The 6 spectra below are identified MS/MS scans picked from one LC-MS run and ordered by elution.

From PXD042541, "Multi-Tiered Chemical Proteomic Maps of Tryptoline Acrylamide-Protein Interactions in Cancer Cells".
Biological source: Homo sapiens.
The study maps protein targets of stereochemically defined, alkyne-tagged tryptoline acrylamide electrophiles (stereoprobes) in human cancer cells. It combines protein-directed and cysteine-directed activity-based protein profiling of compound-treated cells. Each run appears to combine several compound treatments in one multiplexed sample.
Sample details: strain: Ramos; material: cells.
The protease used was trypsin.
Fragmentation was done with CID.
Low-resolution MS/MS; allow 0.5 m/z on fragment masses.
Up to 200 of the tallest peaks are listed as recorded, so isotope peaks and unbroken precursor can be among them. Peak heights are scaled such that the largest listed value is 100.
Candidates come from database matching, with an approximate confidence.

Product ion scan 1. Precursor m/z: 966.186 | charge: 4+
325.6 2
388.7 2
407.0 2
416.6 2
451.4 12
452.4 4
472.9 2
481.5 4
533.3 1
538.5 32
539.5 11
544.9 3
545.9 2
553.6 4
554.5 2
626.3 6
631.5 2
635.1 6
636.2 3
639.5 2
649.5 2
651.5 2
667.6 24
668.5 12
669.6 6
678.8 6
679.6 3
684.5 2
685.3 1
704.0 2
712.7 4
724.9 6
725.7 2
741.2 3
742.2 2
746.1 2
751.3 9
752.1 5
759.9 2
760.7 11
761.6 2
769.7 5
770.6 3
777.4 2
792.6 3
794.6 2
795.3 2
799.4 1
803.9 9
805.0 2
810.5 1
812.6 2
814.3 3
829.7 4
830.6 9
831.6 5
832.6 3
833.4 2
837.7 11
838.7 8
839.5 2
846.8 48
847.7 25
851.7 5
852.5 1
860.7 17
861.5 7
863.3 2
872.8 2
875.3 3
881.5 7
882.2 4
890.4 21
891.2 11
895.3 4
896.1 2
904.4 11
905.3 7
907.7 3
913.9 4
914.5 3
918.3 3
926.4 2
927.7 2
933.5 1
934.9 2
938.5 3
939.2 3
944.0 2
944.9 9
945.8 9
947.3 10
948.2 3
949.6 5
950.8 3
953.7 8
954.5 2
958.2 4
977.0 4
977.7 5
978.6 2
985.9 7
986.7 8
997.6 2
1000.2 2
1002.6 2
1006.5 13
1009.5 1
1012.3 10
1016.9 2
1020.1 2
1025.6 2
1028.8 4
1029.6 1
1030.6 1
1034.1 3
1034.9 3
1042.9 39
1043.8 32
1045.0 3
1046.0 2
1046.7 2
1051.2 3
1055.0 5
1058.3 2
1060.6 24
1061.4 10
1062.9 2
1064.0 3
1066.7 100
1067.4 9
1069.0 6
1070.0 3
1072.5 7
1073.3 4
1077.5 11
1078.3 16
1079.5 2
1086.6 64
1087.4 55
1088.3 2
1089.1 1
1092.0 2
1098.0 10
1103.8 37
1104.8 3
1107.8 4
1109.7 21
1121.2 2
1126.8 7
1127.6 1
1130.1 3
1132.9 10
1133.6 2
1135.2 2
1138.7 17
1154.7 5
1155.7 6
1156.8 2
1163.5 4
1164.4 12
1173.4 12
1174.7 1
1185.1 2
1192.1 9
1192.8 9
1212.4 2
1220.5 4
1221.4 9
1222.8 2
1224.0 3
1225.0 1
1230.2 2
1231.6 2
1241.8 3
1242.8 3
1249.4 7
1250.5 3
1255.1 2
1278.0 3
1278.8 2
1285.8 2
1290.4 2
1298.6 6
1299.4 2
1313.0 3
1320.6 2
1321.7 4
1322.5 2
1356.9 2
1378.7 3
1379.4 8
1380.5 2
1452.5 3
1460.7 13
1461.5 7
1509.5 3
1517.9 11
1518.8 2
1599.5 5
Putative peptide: (+304.21)-GYNHGQGSYSYSNSYNSPGGGGGSDYNYESK(+304.21)
Confidence: 99%
Alternatives: none close
Backbone bonds with an ion: 9 of 30
Organism: Homo sapiens
Neutral mass: 3860.715 Da
Peak annotations:
451.4,y1
452.4,y1 M+1
538.5,y2
539.5,y2 M+1
667.6,y3
668.5,y3 M+1
830.6,y4
831.6,y4 M+1
846.8,y14++
860.7,b13++
890.4,y15++
904.4,b14++
947.3,y16++
1042.9,b16++

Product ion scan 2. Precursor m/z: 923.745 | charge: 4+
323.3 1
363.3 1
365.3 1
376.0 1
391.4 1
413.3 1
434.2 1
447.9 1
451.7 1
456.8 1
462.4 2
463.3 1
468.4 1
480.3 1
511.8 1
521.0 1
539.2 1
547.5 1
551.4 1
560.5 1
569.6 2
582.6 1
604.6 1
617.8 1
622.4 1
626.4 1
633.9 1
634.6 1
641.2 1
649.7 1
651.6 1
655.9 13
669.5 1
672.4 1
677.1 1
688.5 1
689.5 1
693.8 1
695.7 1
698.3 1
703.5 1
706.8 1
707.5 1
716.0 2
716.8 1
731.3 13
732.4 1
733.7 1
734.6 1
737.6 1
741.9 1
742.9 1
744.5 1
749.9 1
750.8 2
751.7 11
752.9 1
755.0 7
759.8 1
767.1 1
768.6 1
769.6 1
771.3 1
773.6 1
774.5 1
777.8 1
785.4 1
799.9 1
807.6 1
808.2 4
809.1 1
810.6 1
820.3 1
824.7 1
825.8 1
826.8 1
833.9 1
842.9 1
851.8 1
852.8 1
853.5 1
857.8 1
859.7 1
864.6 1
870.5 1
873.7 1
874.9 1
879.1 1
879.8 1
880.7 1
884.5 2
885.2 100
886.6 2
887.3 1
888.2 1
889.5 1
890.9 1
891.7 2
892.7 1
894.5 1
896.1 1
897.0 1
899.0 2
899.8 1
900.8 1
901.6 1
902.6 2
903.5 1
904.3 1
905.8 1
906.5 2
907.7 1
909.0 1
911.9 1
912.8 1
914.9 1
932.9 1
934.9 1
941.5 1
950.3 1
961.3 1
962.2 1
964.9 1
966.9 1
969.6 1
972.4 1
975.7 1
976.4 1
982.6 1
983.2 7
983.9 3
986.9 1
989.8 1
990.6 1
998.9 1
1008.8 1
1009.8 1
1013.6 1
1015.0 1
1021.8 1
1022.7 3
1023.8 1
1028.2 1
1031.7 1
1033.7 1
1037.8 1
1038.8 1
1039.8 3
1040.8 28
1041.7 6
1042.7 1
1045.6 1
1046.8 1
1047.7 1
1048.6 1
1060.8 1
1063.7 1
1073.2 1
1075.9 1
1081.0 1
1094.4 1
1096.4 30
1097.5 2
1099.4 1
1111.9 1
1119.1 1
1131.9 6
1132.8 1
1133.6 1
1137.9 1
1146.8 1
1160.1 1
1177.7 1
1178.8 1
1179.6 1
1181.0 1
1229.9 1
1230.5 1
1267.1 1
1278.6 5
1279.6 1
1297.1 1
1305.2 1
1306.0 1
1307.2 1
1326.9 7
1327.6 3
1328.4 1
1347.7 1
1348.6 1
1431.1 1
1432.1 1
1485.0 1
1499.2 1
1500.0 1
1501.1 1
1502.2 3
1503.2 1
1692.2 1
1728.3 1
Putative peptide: (+304.21)-YGGSVGSQPPPVAPEPGPVPSSPSQEPPTK(+304.21)R
Confidence: 90%
Alternatives: none close
Backbone bonds with an ion: 6 of 30
Organism: Homo sapiens
Neutral mass: 3690.951 Da
Peak annotations:
655.9,y16+++
731.3,y18+++
751.7,b13++
755.0,y19+++
808.2,y12++
885.2,y23+++
983.2,y16++
1039.8,b19++
1040.8,b8
1041.7,b8 M+1
1096.4,y18++
1278.6,y22++
1326.9,y23++

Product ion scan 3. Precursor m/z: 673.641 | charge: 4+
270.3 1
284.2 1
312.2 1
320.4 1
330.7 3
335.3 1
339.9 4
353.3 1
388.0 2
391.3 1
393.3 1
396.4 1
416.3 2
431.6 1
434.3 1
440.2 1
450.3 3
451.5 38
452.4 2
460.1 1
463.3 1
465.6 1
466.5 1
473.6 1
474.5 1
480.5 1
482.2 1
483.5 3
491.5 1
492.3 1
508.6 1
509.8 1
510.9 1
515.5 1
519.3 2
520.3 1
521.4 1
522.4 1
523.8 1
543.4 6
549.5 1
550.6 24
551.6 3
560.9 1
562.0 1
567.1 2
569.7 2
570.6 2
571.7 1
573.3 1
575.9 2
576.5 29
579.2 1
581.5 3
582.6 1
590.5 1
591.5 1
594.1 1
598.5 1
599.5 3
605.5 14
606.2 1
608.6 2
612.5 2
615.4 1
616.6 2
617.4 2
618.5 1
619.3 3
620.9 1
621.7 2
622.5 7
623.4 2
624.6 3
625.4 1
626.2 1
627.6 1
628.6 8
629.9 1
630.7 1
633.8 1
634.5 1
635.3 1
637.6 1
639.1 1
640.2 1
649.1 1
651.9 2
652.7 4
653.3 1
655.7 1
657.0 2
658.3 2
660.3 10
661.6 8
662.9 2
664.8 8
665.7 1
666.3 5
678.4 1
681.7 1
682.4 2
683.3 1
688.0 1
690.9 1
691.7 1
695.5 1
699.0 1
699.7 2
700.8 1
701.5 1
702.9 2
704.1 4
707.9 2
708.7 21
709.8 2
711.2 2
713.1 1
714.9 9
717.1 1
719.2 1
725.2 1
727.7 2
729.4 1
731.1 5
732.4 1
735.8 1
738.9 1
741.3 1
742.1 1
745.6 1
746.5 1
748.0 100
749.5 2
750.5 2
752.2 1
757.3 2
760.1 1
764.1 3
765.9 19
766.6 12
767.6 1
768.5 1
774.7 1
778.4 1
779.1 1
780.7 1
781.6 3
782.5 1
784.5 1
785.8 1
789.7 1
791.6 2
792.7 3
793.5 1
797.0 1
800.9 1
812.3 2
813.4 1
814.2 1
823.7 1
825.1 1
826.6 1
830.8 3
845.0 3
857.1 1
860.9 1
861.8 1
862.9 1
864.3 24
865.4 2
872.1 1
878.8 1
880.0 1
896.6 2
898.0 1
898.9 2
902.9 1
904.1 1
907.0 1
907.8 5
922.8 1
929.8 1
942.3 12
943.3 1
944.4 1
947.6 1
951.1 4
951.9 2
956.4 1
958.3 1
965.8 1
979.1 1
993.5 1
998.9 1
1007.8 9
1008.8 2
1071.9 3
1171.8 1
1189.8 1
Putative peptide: (+304.21)-DVYVDSK(+304.21)DPVSSLQVK(+304.21)
Confidence: 99%
Alternatives: none close
Backbone bonds with an ion: 10 of 15
Organism: Homo sapiens
Neutral mass: 2690.535 Da
Peak annotations:
339.9,y3++
451.5,y1
452.4,y1 M+1
550.6,y2
551.6,y2 M+1
581.5,y8++
660.3,y3-H2O
661.6,y3-NH3
682.4,b3
683.3,b3 M+1
708.7,b7++
748.0,b15+++
765.9,b8++
781.6,b4
782.5,b4 M+1
864.3,b10++
907.8,b11++
942.3,b12-H2O++
951.1,b12++
1007.8,b13++
1071.9,b14++

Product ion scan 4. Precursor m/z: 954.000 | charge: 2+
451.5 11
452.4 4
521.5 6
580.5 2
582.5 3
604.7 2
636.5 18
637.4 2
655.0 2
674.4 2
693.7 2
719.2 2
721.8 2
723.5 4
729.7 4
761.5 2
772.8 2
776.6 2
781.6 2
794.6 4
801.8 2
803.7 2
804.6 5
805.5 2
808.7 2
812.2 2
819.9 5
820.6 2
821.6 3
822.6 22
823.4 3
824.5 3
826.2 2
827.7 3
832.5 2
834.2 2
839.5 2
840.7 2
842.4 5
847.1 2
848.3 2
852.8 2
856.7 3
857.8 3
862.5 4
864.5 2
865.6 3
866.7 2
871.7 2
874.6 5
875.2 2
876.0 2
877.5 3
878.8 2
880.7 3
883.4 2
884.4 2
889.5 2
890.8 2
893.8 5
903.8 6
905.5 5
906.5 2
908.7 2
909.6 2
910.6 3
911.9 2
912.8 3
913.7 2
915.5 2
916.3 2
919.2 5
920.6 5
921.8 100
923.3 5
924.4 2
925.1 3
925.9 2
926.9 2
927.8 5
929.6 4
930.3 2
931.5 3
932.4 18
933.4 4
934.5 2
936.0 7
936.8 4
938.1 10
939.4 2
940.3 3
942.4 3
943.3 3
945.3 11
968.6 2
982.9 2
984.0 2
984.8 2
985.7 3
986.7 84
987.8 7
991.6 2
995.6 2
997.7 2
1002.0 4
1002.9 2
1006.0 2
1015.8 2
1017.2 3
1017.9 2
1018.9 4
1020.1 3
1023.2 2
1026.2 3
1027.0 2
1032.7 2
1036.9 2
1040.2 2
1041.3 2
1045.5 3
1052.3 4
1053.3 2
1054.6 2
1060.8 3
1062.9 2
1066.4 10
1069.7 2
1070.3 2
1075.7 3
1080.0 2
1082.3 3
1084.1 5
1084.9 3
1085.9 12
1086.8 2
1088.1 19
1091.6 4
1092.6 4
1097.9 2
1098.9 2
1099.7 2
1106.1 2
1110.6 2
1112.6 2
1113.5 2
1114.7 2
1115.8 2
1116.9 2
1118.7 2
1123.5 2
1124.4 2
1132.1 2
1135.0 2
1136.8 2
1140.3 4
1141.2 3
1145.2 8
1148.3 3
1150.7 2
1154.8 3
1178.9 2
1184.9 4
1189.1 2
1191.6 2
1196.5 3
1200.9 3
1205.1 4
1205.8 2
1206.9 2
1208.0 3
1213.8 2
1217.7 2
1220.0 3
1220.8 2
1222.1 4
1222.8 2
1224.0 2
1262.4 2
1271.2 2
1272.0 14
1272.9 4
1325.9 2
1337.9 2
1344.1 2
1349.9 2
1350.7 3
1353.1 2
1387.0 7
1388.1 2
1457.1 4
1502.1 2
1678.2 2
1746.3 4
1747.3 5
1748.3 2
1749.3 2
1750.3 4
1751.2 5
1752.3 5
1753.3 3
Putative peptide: (+304.21)-TDDSVVPC(+57.02)FMK(+304.21)
Confidence: 99%
Alternatives: none close
Backbone bonds with an ion: 8 of 10
Organism: Homo sapiens
Neutral mass: 1905.985 Da
Peak annotations:
451.5,y1
452.4,y1 M+1
521.5,b2
582.5,y2
636.5,b3
637.4,b3 M+1
723.5,b4
729.7,y3
804.6,b5-H2O
805.5,b5-H2O M+1
822.6,b5
921.8,b6
945.3,precursor-H2O++
986.7,y5
987.8,y5 M+1
1085.9,y6
1086.8,y6 M+1
1178.9,b8
1184.9,y7
1272.0,y8
1272.9,y8 M+1
1325.9,b9
1387.0,y9
1388.1,y9 M+1

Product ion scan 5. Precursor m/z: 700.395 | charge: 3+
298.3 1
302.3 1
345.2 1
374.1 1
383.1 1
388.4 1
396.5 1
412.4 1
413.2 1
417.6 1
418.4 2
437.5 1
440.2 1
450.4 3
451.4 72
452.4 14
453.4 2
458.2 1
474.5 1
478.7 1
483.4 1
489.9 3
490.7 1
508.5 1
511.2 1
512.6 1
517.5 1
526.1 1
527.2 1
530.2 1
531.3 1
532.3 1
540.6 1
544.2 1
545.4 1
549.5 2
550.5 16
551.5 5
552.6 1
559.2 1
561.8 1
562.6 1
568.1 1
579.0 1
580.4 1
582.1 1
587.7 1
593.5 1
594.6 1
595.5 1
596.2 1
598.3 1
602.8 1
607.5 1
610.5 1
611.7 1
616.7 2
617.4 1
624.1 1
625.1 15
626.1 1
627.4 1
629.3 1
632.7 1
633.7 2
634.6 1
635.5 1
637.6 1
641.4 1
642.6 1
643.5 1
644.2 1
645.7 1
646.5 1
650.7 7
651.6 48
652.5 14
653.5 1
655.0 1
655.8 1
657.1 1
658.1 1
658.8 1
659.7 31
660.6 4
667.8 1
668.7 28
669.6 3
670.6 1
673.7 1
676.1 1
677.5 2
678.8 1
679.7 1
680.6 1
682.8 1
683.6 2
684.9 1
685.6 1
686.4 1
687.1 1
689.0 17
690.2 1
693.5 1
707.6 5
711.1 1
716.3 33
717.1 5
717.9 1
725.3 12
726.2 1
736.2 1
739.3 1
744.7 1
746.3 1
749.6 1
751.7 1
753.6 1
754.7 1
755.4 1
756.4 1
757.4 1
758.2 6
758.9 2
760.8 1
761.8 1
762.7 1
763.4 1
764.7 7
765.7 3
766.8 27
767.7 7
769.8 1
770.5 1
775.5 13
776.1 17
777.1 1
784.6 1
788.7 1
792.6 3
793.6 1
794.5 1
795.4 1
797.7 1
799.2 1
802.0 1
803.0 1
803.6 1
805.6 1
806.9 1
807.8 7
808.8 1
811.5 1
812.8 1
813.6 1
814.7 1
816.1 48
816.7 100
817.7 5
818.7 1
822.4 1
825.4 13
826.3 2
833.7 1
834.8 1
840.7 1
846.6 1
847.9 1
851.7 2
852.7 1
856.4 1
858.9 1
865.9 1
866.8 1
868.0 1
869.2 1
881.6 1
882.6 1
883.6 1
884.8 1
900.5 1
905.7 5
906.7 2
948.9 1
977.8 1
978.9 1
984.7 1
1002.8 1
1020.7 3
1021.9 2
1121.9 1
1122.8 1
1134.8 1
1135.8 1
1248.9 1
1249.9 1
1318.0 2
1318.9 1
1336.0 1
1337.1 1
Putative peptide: (+304.21)-LMQDLDNNSITVK(+304.21)
Confidence: 99%
Alternatives: none close
Backbone bonds with an ion: 10 of 12
Organism: Homo sapiens
Neutral mass: 2098.163 Da
Peak annotations:
451.4,y1
452.4,y1 M+1
549.5,b2
550.5,y2
551.5,y2 M+1
625.1,b8++
651.6,y3
652.5,y3 M+1
659.7,b9-H2O++
668.7,b9++
677.5,b3
716.3,b10-H2O++
725.3,b10++
764.7,y4
765.7,y4 M+1
775.5,b11++ or b4-NH3
776.1,y11++
792.6,b4
793.6,b4 M+1
816.1,b12-H2O++
825.4,b12++
905.7,b5
906.7,b5 M+1
1020.7,b6
1021.9,b6 M+1

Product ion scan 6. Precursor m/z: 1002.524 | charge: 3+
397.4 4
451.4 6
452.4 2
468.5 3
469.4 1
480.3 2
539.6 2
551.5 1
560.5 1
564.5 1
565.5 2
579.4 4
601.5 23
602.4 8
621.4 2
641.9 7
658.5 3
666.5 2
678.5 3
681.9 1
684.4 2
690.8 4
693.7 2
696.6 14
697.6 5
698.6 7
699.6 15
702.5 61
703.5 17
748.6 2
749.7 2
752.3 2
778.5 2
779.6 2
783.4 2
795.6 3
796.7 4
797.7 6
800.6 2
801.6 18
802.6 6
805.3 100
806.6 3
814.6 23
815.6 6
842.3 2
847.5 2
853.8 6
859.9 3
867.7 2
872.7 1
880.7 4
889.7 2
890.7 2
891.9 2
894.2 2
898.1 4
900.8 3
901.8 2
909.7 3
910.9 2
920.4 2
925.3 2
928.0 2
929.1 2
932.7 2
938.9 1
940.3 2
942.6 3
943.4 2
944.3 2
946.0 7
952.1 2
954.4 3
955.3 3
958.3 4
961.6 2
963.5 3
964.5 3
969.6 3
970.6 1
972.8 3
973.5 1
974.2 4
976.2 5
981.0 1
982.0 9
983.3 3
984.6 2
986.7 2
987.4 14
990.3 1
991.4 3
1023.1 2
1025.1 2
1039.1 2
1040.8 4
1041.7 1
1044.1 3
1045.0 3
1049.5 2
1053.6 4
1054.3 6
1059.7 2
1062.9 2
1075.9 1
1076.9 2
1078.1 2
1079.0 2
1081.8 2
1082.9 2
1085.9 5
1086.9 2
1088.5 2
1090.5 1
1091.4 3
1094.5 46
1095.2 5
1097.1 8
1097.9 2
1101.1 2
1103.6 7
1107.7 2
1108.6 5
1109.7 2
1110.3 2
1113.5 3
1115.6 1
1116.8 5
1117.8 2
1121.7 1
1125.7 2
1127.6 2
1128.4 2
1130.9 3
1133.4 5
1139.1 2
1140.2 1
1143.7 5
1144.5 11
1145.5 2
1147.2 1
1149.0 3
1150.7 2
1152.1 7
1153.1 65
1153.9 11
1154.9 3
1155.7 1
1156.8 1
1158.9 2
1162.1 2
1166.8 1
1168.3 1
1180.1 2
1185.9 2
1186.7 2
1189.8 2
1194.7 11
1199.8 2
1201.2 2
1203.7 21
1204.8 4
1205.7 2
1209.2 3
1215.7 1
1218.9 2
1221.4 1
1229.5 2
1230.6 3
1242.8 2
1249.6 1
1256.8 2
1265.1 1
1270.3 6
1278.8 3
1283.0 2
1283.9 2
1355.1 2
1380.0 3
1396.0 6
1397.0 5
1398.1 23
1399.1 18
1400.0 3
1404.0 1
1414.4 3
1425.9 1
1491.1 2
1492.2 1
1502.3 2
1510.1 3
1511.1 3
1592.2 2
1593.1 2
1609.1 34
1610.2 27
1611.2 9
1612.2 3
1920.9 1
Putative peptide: (+304.21)-YAFQPENQINVPALDTVVTPDDVR
Confidence: 99%
Alternatives: none close
Backbone bonds with an ion: 12 of 23
Organism: Homo sapiens
Neutral mass: 3004.550 Da
Peak annotations:
468.5,b1
539.6,b2
601.5,y5
602.4,y5 M+1
658.5,a3
699.6,y13++
702.5,y6
703.5,y6 M+1
801.6,y7
802.6,y7 M+1
814.6,b4
815.6,b4 M+1
900.8,y8
901.8,y8 M+1
1040.8,b6
1041.7,b6 M+1
1094.5,b17-H2O++
1116.8,y10
1117.8,y10 M+1
1396.0,b9
1397.0,b9 M+1
1398.1,y13
1399.1,y13 M+1
1510.1,b10
1511.1,b10 M+1
1609.1,b11
1610.2,b11 M+1